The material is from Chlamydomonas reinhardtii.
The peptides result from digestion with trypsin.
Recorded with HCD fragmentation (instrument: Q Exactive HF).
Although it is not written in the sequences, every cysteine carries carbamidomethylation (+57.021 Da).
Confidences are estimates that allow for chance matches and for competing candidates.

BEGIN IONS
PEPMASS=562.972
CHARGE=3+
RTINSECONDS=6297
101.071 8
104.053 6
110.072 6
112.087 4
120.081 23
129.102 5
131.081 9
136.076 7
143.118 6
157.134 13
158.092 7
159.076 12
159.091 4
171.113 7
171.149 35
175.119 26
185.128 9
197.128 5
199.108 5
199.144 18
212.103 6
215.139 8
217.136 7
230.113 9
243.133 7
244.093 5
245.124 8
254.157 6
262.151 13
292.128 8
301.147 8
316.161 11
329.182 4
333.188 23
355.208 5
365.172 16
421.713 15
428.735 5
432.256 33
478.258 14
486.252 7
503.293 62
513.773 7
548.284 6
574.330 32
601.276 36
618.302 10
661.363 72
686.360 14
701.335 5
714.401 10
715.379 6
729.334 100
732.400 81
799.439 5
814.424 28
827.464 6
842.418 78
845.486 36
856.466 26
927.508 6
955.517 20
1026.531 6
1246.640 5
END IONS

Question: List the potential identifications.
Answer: RPTMDQILASAAVASR
Assignment confidence: 99%

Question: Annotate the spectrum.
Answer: {"immonium Q": 101.071, "immonium M": 104.053, "immonium R-NH3": 112.087, "AS-CO internal": 131.081, "AV-CO internal": 143.118, "LA-CO internal": 157.134, "y1-NH3": 158.092, "AS internal": 159.076, "AV internal": 171.113, "y1": 175.119, "LA internal": 185.128, "PT internal": 199.108, "ASA-H2O internal": 212.103, "ASA internal": 230.113, "DQ internal": 244.093, "y2-NH3": 245.124, "y2": 262.151, "y3-NH3": 316.161, "SAAV internal": 329.182, "y3": 333.188, "b3": 355.208, "b6^2": 365.172, "b7^2": 421.713, "y4": 432.256, "b8^2": 478.258, "b4": 486.252, "y5": 503.293, "b9^2": 513.773, "b10-H2O^2": 548.284, "y6": 574.330, "b5": 601.276, "y7": 661.363, "a6": 701.335, "y8-NH3": 715.379, "b6": 729.334, "y8": 732.400, "a7": 814.424, "b7": 842.418, "y9": 845.486, "b9": 1026.531}

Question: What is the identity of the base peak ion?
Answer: m/z 729.334, ion b6, the first 6 residues (RPTMDQ), charge 1+.

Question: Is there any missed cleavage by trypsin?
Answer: Zero missed sites.

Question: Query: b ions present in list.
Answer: b3, b4, b5, b6, b7, b8 and b9.